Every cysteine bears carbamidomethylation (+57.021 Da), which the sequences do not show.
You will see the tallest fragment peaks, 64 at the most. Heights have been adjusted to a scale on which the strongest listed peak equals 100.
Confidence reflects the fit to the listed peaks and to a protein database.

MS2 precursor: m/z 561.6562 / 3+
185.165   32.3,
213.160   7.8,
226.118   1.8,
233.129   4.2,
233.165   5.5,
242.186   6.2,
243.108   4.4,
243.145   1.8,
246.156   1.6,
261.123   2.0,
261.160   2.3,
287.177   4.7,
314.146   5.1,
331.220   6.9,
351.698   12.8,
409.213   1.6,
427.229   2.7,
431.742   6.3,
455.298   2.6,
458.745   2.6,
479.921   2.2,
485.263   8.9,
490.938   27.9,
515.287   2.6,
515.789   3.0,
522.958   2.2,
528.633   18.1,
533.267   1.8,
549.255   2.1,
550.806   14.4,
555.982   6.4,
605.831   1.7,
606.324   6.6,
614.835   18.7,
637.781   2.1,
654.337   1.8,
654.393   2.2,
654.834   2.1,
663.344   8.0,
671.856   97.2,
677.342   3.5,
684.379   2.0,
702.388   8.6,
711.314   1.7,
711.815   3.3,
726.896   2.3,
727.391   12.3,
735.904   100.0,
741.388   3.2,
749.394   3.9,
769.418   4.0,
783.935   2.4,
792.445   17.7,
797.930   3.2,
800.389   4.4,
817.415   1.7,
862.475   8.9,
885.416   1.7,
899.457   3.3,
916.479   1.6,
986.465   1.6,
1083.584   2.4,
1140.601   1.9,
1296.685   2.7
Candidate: VLKNQAIVDEIERR, secure
Modified residues: none | Calculated monoisotopic mass: 1681.9475 Da | Precursor mass error: -0.4 ppm | Explained intensity: 84% | Bond coverage: 11 of 13 | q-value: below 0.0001 | From protein: ATP synthase subunit d, mitochondrial (CTHT_0014470, G0S1Q8) | Location: 61-74 | Order taken from the database: I11-E12
Marked peaks: 331.220 -> y2, 287.177 -> y4^2, 702.388 -> y5, 351.698 -> y5^2, 817.415 -> y6, 409.213 -> y6^2, 916.479 -> y7, 458.745 -> y7^2, 515.287 -> y8^2, 550.806 -> y9^2, 614.835 -> y10^2, 671.856 -> y11^2, 735.904 -> y12^2, 490.938 -> y12^3, 792.445 -> y13^2, 528.633 -> y13^3, 213.160 -> b2, 455.298 -> b4, 654.393 -> b6, 684.379 -> y5-H2O, 800.389 -> y6-NH3, 899.457 -> y7-NH3, 1083.584 -> y9-NH3, 605.831 -> y10-H2O^2, 606.324 -> y10-NH3^2, 663.344 -> y11-NH3^2, 726.896 -> y12-H2O^2, 727.391 -> y12-NH3^2, 783.935 -> y13-NH3^2, 185.165 -> a2, 555.982 -> p-NH3^3, 242.186 -> internal-LK, 243.108 -> internal-NQ, 243.145 -> internal-KN, 314.146 -> internal-NQA, 427.229 -> internal-NQAI, 515.789 -> y8^2+i

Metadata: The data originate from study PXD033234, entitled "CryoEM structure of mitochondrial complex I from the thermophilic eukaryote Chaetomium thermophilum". Taxonomy: Thermochaetoides thermophila. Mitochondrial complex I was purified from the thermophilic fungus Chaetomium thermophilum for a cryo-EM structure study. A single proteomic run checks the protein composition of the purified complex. The sample: material: purified mitochondrial complex I. Proteolytic enzyme: trypsin. Instrument: Orbitrap Fusion Lumos; fragmentation: HCD.